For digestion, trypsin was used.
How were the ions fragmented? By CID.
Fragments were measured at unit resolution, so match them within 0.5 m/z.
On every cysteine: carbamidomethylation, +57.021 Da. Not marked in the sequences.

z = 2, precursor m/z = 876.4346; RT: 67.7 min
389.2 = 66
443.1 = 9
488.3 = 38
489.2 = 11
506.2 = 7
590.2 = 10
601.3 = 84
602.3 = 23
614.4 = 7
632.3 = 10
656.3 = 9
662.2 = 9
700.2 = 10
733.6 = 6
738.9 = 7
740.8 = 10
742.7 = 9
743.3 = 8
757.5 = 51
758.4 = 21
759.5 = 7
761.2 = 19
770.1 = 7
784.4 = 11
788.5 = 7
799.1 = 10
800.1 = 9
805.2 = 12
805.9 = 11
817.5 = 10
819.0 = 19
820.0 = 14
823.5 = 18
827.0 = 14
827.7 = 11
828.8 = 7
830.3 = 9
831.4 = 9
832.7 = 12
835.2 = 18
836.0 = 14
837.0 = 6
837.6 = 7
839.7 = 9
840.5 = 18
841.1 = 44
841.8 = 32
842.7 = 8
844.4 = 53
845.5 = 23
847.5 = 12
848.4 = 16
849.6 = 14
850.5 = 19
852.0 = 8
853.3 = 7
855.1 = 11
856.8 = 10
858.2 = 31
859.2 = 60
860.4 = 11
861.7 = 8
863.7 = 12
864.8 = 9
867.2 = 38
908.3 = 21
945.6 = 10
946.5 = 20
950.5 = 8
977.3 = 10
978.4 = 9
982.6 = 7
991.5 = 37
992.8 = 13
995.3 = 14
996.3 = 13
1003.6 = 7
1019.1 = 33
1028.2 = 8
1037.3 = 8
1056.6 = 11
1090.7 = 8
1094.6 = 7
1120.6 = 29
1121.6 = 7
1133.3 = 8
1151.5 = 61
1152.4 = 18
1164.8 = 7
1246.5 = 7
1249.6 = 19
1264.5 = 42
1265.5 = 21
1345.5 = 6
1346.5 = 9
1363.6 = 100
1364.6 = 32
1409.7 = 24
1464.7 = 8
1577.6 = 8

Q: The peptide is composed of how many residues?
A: Number of residues: 16.

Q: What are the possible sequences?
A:
* AAEACEEFSGVLVTLR (very strong, 99%)

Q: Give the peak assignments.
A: 389.2: y3, 488.3: y4, 489.2: y4 isotope, 601.3: y5, 602.3: y5 isotope, 632.3: b6, 740.8: y13^2+, 743.3: b7-H2O, 757.5: y7, 758.4: y7 isotope, 761.2: b7, 841.1: y15^2+, 844.4: y8, 845.5: y8 isotope, 867.2: p-H2O^2+, 908.3: b8, 977.3: b9-H2O, 991.5: y9, 995.3: b9, 1120.6: y10, 1121.6: y10 isotope, 1133.3: b11-H2O, 1151.5: b11, 1152.4: b11 isotope, 1246.5: b12-H2O, 1249.6: y11, 1264.5: b12, 1265.5: b12 isotope, 1345.5: b13-H2O, 1363.6: b13, 1364.6: b13 isotope, 1409.7: y12, 1464.7: b14, 1577.6: b15